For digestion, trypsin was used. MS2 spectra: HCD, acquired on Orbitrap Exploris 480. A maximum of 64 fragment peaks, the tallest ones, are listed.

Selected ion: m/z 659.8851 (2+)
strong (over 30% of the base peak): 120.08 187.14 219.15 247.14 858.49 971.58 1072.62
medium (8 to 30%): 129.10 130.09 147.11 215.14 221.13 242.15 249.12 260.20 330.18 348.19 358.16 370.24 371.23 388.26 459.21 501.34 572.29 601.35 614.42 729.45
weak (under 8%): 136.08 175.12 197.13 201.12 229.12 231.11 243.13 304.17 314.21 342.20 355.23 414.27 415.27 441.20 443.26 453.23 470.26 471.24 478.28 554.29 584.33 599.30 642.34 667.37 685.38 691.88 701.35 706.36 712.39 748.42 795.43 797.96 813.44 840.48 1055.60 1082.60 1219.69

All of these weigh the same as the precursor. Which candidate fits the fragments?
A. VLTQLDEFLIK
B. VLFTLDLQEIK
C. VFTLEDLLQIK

Answer: C

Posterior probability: 99%
Peak assignments:
imm. F	120.08
y1-H2O	129.10
y1-NH3	130.09
y1	147.11
internal TL-CO	187.14
internal TL-H2O	197.13
internal DL-CO	201.12
internal TL	215.14
a2	219.15
internal FT-CO	221.13
internal DL	229.12
internal FT-H2O	231.11
internal LQ	242.15
internal LE	243.13
b2	247.14
internal FT	249.12
y2	260.20
b3-H2O	330.18
internal DLL	342.20
b3	348.19
internal LLQ	355.23
internal LED	358.16
y3-H2O	370.24
y3-NH3	371.23
y3	388.26
internal TLED	459.21
internal DLLQ	470.26
internal LEDL	471.24
y4	501.34
y10-H2O++	601.35
y5	614.42
y6	729.45
y7-H2O	840.48
y7	858.49
y8	971.58
y9-NH3	1055.60
y9	1072.62
y10	1219.69